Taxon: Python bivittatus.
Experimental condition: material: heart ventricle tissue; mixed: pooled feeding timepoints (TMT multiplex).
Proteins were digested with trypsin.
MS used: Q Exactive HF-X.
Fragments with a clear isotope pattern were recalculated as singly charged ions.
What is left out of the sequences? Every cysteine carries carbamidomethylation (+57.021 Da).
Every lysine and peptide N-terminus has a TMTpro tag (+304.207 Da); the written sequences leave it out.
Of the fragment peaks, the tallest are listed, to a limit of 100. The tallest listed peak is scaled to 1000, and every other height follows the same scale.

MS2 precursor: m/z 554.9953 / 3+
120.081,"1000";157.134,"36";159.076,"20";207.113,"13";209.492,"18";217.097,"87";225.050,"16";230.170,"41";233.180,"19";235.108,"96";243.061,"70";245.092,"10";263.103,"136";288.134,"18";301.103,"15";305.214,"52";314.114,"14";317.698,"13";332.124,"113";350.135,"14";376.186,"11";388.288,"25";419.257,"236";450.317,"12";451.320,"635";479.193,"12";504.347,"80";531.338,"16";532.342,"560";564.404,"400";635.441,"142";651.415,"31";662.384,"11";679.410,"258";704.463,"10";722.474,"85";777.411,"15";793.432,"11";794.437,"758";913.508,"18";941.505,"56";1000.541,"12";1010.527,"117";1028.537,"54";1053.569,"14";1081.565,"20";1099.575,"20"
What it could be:
#1 NIFDFSALK [near certain, 99%]
Calculated mass: 1661.9638 Da; Precursor mass error: +0.2 ppm; Bond coverage: 8 of 8; Source protein: Phosphoglucomutase-1 (PGM1, A0A9F2PLB6); Location: 201-209; Protein's organism: Python bivittatus; Order not fixed by the main ion series: none
What each peak is: 120.081 Imm-F, 794.437 b4, 451.320 y1, 532.342 b2, 564.404 y2, 679.410 b3, 419.257 b1, 635.441 y3, 263.103 int(FD), 1010.527 b6-H2O, 332.124 int(DFS-H2O), 235.108 int(FS), 217.097 int(FS-H2O), 722.474 y4, 504.347 a2, 941.505 b5, 1028.537 b6, 305.214 cleaved tag, 651.415 a3, 1099.575 b7, 1081.565 b7-H2O, 159.076 int(SA), 913.508 a5, 777.411 b4-NH3, 350.135 int(DFS), 207.113 int(FS-CO), 1000.541 a6, 376.186 int(IFD), 662.384 b3-NH3, 704.463 y4-H2O